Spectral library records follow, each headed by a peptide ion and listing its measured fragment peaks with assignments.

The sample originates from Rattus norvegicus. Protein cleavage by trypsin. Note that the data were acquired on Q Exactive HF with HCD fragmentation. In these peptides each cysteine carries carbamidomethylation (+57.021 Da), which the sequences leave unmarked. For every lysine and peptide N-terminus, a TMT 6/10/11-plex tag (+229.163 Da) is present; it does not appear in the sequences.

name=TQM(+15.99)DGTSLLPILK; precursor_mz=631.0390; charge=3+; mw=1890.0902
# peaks
101.072/4 [Imm-Q] | 102.056/6 | 110.072/9 | 120.081/19 | 136.076/7
175.119/5 | 183.150/29 [int(LP-CO)] | 211.144/14 [int(LP)] | 213.087/6 | 230.171/26 [tag ion]
245.077/6 | 248.180/10 | 298.122/4 | 304.297/4 | 350.253/19 [y4++]
361.173/5 | 376.276/44 [y1+] | 389.680/8 | 417.207/4 | 422.104/4
433.299/8 | 440.206/9 | 448.243/6 | 459.279/5 [b2+] | 465.714/19
473.330/8 | 474.720/11 | 477.244/12 | 489.361/52 [y2+] | 490.370/9
517.312/6 | 532.370/4 | 561.327/6 | 576.309/8 | 602.451/13 [y3+]
604.366/4 | 606.317/4 [b3+] | 609.368/5 | 644.893/10 | 648.358/15
689.396/10 | 699.499/100 [y4+] | 701.430/8 | 721.340/6 [b4+] | 745.427/5
746.441/4 | 756.474/5 | 778.356/4 [b5+] | 788.463/7 | 860.455/9
861.442/4 | 879.406/8 [b6+] | 902.447/4 [b7-CH4SO+] | 948.431/21 [b7-H2O+] | 966.441/21 [b7+]
987.517/4 | 989.503/17 | 1015.525/5 [b8-CH4SO+] | 1061.521/4 [b8-H2O+] | 1079.527/19 [b8+]
1102.569/4 | 1128.603/6 | 1192.622/9 [b9+] | 1193.609/5
Estimated confidence: 99%

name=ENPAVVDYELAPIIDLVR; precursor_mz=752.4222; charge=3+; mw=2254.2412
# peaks
103.076/6 | 120.081/21 | 133.086/49 | 136.076/60 [Imm-Y] | 147.102/8
175.119/18 [y1+] | 177.112/16 | 183.150/11 [int(PI-CO)] | 198.076/9 | 211.144/6 [int(PI)]
215.103/5 [int(VD)] | 230.170/9 [tag ion] | 251.103/13 [int(DY-CO)] | 255.099/19 | 265.120/5 [int(YE-CO)]
279.098/9 [int(DY)] | 285.658/9 | 287.088/6 | 293.113/16 [int(YE)] | 300.120/5
304.299/5 | 314.173/7 [int(VVD)] | 316.203/9 | 321.178/20 | 358.199/6
370.711/37 | 376.277/12 | 378.169/5 [int(VDY)] | 387.272/15 [y3+] | 408.141/12 [int(DYE)]
413.264/8 [y7++] | 418.162/5 | 420.246/10 | 434.157/6 | 439.256/5 [int(PIID)]
473.259/18 [b2+] | 477.759/5 | 501.198/5 | 507.209/5 [int(VDYE)] | 533.225/5
571.342/6 | 572.233/6 | 604.260/6 | 615.384/13 [y5+] | 631.401/13
641.348/44 [b4+] | 718.406/7 | 728.467/5 [y6+] | 740.415/61 [b5+] | 789.503/5
799.490/30 | 802.441/8 | 825.521/100 [y7+] | 839.486/27 [b6+] | 878.419/7
896.558/41 [y8+] | 915.521/6 | 954.512/50 [b7+] | 986.549/7 | 1009.643/24 [y9+]
1087.615/14 | 1117.569/6 [b8+] | 1138.672/10 | 1246.616/16 [b9+]
Estimated confidence: 99%